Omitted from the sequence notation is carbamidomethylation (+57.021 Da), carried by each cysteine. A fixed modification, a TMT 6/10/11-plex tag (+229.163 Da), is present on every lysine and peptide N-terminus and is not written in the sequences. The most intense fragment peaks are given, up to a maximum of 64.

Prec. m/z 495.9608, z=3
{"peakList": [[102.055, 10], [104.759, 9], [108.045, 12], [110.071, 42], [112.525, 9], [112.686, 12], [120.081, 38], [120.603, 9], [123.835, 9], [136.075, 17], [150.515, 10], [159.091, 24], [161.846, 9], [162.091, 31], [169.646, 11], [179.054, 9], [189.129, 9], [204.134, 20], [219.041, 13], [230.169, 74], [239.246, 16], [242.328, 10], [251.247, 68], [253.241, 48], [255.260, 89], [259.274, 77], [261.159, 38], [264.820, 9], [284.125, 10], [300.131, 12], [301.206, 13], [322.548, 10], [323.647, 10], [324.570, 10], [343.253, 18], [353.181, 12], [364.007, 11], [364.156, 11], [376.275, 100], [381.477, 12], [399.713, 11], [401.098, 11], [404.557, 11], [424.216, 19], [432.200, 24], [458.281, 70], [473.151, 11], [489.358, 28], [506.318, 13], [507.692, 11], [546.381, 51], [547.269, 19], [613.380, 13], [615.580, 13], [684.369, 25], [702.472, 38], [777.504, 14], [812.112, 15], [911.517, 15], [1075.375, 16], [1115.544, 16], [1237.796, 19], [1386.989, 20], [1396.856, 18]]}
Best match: IDPENAQLK
Chance of being right: 98%
Mods: only the fixed ones
Molecular formula: C60[13C]8H114N14[15N]2O20
Theoretical neutral mass: 1484.8604 Da
Error: +0.1 ppm
Explained intensity: 22%
Bond coverage: 5 of 8
Source protein: Stress-induced-phosphoprotein 1 (MGAL_10B006565, A0A8B6HJH3)
Protein positions: 106-114
Precursor neutral mass: 1484.861 Da
Residues the ladder does not order: P3-E4, N5-Q7
Peaks accounted for: y1 376.275, y2 489.358, b1 343.253, b2 458.281, b4 684.369, immonium E 102.055, cleaved tag 230.169

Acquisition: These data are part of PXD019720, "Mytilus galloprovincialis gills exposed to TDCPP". The sample comes from Mytilus galloprovincialis. Sample details: run type: fraction series; material: gills; mixed conditions: control, solvent control (acetone) and TDCPP 10 µg/L at 7 and 28 days; extract: high pH reversed-phase peptide fraction; fraction: fraction 4. Digest: trypsin. Instrument | LTQ Orbitrap Elite.